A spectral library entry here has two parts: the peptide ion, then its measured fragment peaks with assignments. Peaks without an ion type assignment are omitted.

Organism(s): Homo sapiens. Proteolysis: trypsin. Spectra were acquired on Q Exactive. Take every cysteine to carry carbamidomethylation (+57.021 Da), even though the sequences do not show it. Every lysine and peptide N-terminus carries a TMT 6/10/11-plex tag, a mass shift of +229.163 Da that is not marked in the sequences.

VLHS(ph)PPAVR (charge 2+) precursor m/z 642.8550
(110.071, 16) "immonium H"
(112.087, 5) "immonium R-NH3"
(158.092, 6) "y1-NH3"
(169.097, 7) "internal PA"
(175.119, 31) "y1"
(195.112, 4) "internal PP"
(230.170, 100) "whole tag"
(251.149, 6) "internal LH"
(266.149, 8) "internal PPA"
(268.165, 6) "internal PAV"
(301.243, 36) "a1"
(324.704, 6) "b4-H3PO4++"
(329.238, 60) "b1"
(365.217, 10) "internal PPAV"
(373.230, 17) "b5-H3PO4++"
(414.327, 7) "a2"
(425.249, 9) "y4-NH3"
(442.276, 7) "y4"
(442.322, 35) "b2"
(457.275, 7) "b7-H3PO4++"
(522.302, 16) "y5-NH3"
(539.329, 76) "y5"
(551.385, 5) "a3"
(579.380, 9) "b3"
(593.865, 25) "prec-H3PO4++"
(608.349, 10) "y6-H3PO4"
(648.401, 28) "b4-H3PO4"
(745.405, 17) "y7-H3PO4"
(858.490, 12) "y8-H3PO4"
Match confidence: 0.99

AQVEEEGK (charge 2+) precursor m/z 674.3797
(230.170, 100) "whole tag"
(273.212, 21) "a1"
(301.206, 30) "b1"
(376.275, 12) "y1"
(401.270, 13) "a2"
(429.265, 43) "b2"
(433.296, 21) "y2"
(500.339, 11) "a3"
(528.333, 13) "b3"
(562.339, 14) "y3"
(629.382, 6) "a4"
(657.375, 20) "b4"
(691.382, 11) "y4"
(758.422, 5) "a5"
(786.418, 12) "b5"
(802.411, 3) "y5-H2O"
(820.422, 15) "y5"
(887.464, 4) "a6"
(902.467, 10) "y6-NH3"
(915.459, 10) "b6"
(919.492, 10) "y6"
(972.479, 4) "b7"
(1047.552, 3) "y7"
Match confidence: 0.99

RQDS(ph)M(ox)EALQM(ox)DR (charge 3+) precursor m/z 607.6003
(112.087, 16) "immonium R-NH3"
(157.108, 7) "y1-H2O"
(158.092, 19) "y1-NH3"
(175.119, 100) "y1"
(193.639, 11) "b1++"
(230.170, 17) "whole tag"
(257.668, 8) "b2++"
(273.119, 10) "y2-NH3"
(290.145, 8) "y2"
(315.181, 62) "b3++"
(349.692, 28) "b4-H3PO4++"
(373.182, 14) "y3-CH4SO"
(386.271, 9) "b1"
(497.302, 10) "b2-NH3"
(501.240, 23) "y4-CH4SO"
(612.326, 10) "b3-NH3"
(614.325, 24) "y5-CH4SO"
(629.357, 8) "b3"
(685.361, 28) "y6-CH4SO"
(814.404, 11) "y7-CH4SO"
Match confidence: 0.99

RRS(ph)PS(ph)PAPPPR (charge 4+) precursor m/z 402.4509
(112.087, 7) "immonium R-NH3"
(158.092, 9) "y1-NH3"
(167.118, 5) "internal PP-CO"
(175.119, 52) "y1"
(181.462, 4) "b2+++"
(195.113, 10) "internal PP"
(230.169, 4) "whole tag"
(233.642, 7) "y4++"
(237.128, 5) "b3+++"
(254.160, 5) "y2-H2O"
(255.145, 20) "y2-NH3"
(271.689, 13) "b2++"
(272.171, 29) "y2"
(306.200, 27) "b3-H3PO4++"
(351.213, 8) "y3-H2O"
(352.197, 22) "y3-NH3"
(354.726, 4) "b4-H3PO4++"
(369.224, 55) "y3"
(386.271, 7) "b1"
(438.225, 100) "b5-H3PO4++"
(449.249, 9) "y4-NH3"
(466.276, 74) "y4"
(634.366, 4) "y6"
Match confidence: 0.99